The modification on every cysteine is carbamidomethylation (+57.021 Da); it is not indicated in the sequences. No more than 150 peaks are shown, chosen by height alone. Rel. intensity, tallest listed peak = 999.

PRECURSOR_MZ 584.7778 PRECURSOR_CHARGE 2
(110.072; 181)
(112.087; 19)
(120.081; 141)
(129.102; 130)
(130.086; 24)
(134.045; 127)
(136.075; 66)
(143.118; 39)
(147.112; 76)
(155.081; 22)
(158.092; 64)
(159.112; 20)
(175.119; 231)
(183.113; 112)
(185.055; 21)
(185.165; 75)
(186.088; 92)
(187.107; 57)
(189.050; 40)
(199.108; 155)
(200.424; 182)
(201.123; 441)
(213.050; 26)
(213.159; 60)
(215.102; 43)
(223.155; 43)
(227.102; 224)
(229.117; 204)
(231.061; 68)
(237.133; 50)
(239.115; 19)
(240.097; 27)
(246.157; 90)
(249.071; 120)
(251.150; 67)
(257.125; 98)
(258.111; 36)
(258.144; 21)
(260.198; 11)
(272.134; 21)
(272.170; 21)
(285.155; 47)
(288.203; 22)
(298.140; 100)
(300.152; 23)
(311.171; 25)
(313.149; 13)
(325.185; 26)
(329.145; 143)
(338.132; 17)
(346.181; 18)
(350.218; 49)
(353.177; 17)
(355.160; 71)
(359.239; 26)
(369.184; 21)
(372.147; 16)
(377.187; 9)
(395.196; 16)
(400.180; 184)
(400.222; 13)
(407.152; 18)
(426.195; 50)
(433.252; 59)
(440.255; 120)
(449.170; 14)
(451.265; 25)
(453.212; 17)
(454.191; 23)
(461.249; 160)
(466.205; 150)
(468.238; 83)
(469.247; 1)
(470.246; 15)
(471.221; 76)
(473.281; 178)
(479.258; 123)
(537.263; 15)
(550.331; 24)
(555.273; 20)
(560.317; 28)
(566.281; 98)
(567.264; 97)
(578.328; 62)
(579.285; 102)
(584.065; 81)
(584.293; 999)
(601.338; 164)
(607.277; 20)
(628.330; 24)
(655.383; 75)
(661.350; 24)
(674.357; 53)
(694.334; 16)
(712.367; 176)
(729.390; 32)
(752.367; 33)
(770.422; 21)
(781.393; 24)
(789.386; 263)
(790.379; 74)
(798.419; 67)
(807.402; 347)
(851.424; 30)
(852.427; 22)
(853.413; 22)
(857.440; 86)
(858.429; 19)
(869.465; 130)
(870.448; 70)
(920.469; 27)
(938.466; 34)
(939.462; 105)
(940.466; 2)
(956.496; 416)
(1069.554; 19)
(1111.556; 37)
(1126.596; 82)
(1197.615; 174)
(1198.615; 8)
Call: EVLHVNDLDD (99%)
Modified residues: none
Calculated monoisotopic mass: 1167.5408 Da
Backbone bonds with an ion: 6 of 9
Protein match: FAS-associated factor 2 (LOC412414, A0A7M7GTX4)
Taxon: Apis mellifera
Observed mass: 1167.541 Da
What each peak is: 201.123: a2; 807.402: b7; 789.386: b7-H2O; 229.117: b2; 110.072: immonium H; 461.249: b4-H2O; 466.205: internal HVND; 329.145: internal VND; 134.045: y1; 479.258: b4; 249.071: y2; 790.379: b7-NH3; 231.061: y2-H2O; 578.328: b5; 674.357: b6-H2O; 350.218: internal VLH; 560.317: b5-H2O; 920.469: b8; 451.265: a4; 550.331: a5; 395.196: b7-H2O^2

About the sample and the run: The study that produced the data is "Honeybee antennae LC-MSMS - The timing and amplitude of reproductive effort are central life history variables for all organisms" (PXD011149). Source organism: Apis mellifera. Proteins were proteolysed with trypsin. Instrument: Q Exactive.